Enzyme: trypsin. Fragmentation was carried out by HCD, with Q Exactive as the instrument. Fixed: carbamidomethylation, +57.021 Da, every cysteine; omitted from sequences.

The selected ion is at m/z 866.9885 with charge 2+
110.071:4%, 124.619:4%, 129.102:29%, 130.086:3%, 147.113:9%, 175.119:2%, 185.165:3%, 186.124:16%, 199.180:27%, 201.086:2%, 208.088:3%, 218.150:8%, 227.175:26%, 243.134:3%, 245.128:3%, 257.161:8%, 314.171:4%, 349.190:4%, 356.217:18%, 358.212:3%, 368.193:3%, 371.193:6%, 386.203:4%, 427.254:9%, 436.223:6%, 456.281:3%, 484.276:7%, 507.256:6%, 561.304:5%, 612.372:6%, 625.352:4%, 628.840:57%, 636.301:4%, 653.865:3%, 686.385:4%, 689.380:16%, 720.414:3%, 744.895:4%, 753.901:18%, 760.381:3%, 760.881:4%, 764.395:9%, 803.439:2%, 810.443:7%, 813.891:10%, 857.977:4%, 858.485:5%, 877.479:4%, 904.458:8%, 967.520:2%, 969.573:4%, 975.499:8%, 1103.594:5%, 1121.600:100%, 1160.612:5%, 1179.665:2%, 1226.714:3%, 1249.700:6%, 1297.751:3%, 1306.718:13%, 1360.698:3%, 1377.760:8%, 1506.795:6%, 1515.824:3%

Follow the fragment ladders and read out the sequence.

Precursor m/z 866.9885, charge 2+, neutral mass 1731.962 Da.

From the C-terminus, the y series, with water plus one proton (19.018) as its origin:
y1 147.113: +128.095 = K
y2 218.150: +71.037 = A
y3 349.190: +131.040 = M
y4 436.223: +87.033 = S
y5 507.256: +71.033 = A
y6 636.301: +129.045 = E
y7 764.395: +128.094 = K
y8 877.479: +113.084 = L/I
y10 1121.600: +244.121 = tentatively F + P, or L/I + M, order unknown
y11 1249.700: +128.100 = K
y12 1306.718: +57.018 = G
y13 1377.760: +71.042 = A
y14 1506.795: +129.035 = E
Final y -> MH+: 226.17 = possibly L/I + L/I

With a proton (1.007) as the starting point, the b ladder from the N-terminus reads:
b2 227.175: +226.168 = possibly L/I + L/I
b3 356.217: +129.042 = E
b4 427.254: +71.037 = A
b5 484.276: +57.022 = G
b6 612.372: +128.096 = K
b(n) 969.573: +357.201 = an unassigned stretch
b(n) 1226.714: +257.141 = tentatively E + K, or R + T, order unknown
b(n) 1297.751: +71.037 = A
b(n) 1515.824: +218.073 = tentatively A + M(+15.99), or M + S, order unknown
From the final b ion to the full peptide (MH+, water subtracted): 199.14 = tentatively A + K, order unknown

That gives (226.168 Da)EAGK(244.121 Da)LKEASMAK; these steps do not settle the rest. L = Leu or Ile.

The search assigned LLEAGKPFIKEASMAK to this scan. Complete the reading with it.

Gap 226.168 -> LL (226.168)
Gap 244.121 -> PF (244.121)
The peptide's calculated mass is 1731.959 Da.

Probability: 99%
Assigned peaks:
ion	m/z
y1-H2O	129.102
y1-NH3	130.086
y1	147.113
GK internal	186.124
a2	199.180
EA internal	201.086
y2	218.150
b2	227.175
LE internal	243.134
PF internal	245.128
AGK internal	257.161
LEA internal	314.171
y3	349.190
b3	356.217
PFI internal	358.212
LEAG internal	371.193
EAGK internal	386.203
b4	427.254
y4	436.223
a5	456.281
b5	484.276
y5	507.256
y10(2+)	561.304
b6	612.372
y11(2+)	625.352
y6	636.301
y12(2+)	653.865
PFIKEA internal	686.385
y13(2+)	689.380
y14-H2O(2+)	744.895
y14(2+)	753.901
y7	764.395
y15(2+)	810.443
prec-H2O(2+)	857.977
prec-H2O(2+) isotope	858.485
y8	877.479
b9	969.573
y10-H2O	1103.594
y10	1121.600
b11	1226.714
y11	1249.700
b12	1297.751
y12	1306.718
y13	1377.760
y14	1506.795
b14	1515.824